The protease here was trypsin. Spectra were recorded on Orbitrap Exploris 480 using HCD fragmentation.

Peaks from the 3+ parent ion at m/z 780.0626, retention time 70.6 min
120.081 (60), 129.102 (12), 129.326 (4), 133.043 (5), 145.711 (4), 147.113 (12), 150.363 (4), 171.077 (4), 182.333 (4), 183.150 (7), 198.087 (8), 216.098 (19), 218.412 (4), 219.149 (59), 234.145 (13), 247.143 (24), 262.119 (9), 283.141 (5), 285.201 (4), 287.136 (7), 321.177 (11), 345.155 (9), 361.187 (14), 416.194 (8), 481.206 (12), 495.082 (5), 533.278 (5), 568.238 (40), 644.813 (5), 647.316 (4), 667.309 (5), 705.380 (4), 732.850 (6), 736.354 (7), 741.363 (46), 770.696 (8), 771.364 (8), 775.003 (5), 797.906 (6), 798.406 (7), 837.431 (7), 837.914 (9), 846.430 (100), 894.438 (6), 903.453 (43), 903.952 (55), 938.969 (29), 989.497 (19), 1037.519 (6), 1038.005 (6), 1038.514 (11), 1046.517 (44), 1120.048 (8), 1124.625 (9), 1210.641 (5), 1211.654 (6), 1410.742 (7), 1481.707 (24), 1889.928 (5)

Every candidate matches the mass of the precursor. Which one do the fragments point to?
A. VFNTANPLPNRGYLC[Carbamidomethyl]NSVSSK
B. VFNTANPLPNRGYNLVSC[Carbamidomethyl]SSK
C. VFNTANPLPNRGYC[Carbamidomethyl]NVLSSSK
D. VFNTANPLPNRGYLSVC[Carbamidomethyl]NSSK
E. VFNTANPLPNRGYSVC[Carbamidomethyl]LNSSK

Answer: B (VFNTANPLPNRGYNLVSC[Carbamidomethyl]SSK).

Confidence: fairly confident
Annotated peaks:
846.430 → y_15++
120.081 → immonium F
219.149 → a_2
903.952 → y_16++ isotope
741.363 → y_13++
1046.517 → y_19++
903.453 → y_16++
568.238 → y_5
938.969 → y_17++
247.143 → b_2
1481.707 → y_13
216.098 → internal NT
989.497 → y_18++
361.187 → b_3
234.145 → y_2
481.206 → y_4
147.113 → y_1
129.102 → y_1-H2O
1038.514 → y_19-NH3++ isotope
321.177 → y_3
262.119 → internal FN
837.914 → y_15-NH3++
1120.048 → y_20++
198.087 → internal NT-H2O
798.406 → y_14++ isotope
837.431 → y_15-H2O++
287.136 → internal NTA
732.850 → y_13-NH3++
797.906 → y_14++
1038.005 → y_19-NH3++
1037.519 → y_19-H2O++
894.438 → y_8
283.141 → internal ANP
133.043 → immonium C(cam)
533.278 → b_5
667.309 → y_6
647.316 → b_6